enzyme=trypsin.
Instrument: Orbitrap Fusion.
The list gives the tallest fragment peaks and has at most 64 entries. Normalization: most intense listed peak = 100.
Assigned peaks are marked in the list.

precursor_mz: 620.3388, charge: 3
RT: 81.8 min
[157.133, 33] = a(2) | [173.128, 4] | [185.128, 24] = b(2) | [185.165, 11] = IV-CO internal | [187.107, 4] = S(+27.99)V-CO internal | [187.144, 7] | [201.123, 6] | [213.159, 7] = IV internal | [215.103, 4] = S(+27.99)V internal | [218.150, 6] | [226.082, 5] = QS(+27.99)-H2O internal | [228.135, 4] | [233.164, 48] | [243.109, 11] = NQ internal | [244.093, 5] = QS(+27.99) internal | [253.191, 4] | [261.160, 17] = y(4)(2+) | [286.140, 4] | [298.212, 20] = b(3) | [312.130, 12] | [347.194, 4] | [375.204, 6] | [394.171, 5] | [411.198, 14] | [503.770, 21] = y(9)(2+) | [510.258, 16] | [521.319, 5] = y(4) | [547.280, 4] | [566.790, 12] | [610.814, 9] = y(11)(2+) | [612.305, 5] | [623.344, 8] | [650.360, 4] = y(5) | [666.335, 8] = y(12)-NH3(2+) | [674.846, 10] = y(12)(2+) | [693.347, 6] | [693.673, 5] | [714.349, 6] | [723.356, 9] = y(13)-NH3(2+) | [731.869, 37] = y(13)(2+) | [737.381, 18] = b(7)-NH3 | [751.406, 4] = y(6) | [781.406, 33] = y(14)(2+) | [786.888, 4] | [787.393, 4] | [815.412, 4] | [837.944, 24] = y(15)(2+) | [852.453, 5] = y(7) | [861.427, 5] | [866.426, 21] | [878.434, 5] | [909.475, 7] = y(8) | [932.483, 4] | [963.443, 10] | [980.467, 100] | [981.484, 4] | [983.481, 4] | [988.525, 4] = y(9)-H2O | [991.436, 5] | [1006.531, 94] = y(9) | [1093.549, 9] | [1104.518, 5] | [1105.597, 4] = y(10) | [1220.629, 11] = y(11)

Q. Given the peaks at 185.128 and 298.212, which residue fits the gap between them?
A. Gap: 113.084 | Match: leucine or isoleucine (L/I) | Residue mass: 113.084

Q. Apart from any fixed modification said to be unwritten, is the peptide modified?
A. Yep: formylation on S7.

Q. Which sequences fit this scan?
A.
- AIIVNQS(+27.99)VPGTTEAFRK: very likely, 90%